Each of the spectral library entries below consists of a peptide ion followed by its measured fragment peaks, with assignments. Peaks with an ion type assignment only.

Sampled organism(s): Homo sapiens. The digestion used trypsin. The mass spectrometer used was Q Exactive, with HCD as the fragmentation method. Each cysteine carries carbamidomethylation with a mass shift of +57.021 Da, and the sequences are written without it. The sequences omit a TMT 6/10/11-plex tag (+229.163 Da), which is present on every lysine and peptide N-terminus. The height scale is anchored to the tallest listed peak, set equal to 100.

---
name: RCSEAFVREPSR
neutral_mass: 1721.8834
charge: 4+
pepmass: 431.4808
peaks:
- [120.081, 76, "immonium F"]
- [158.093, 24, "y1-NH3"]
- [175.119, 99, "y1"]
- [230.171, 100, "intact tag"]
- [262.151, 19, "y2"]
- [341.194, 16, "y3-H2O"]
- [359.204, 78, "y3"]
- [381.693, 51, "b4++"]
- [412.556, 25, "b8+++"]
- [417.212, 73, "b5++"]
- [437.233, 8, "y7-NH3++"]
- [445.746, 21, "y7++"]
- [455.571, 7, "b9+++"]
- [470.238, 14, "y4-H2O"]
- [481.265, 32, "y8++"]
- [488.248, 25, "y4"]
- [490.747, 44, "b6++"]
- [529.277, 9, "b2-NH3"]
- [536.783, 23, "y9-H2O++"]
- [545.789, 16, "y9++"]
- [589.306, 18, "y10++"]
- [609.819, 17, "b8-NH3++"]
- [616.308, 14, "b3-NH3"]
- [627.320, 26, "y5-NH3"]
- [726.392, 23, "y6-NH3"]
- [833.411, 15, "b5"]
Estimated probability: 0.90

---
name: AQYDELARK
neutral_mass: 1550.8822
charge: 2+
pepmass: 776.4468
peaks:
- [230.170, 100, "intact tag"]
- [273.211, 23, "a1"]
- [301.207, 41, "b1"]
- [358.752, 5, "y4++"]
- [376.275, 40, "y1"]
- [401.271, 9, "a2"]
- [423.273, 12, "y5++"]
- [429.265, 29, "b2"]
- [515.348, 10, "y2-NH3"]
- [564.336, 7, "a3"]
- [586.387, 10, "y3-NH3"]
- [588.811, 9, "b8++"]
- [592.328, 4, "b3"]
- [707.354, 50, "b4"]
- [716.496, 18, "y4"]
- [767.437, 10, "p-H2O++"]
- [767.934, 84, "p-NH3++"]
- [828.514, 12, "y5-NH3"]
- [836.398, 19, "b5"]
- [845.540, 48, "y5"]
- [921.483, 4, "a6"]
- [949.479, 10, "b6"]
- [960.565, 9, "y6"]
- [1020.517, 9, "b7"]
- [1123.628, 17, "y7"]
- [1176.618, 8, "b8"]
- [1251.687, 18, "y8"]
Estimated probability: 0.99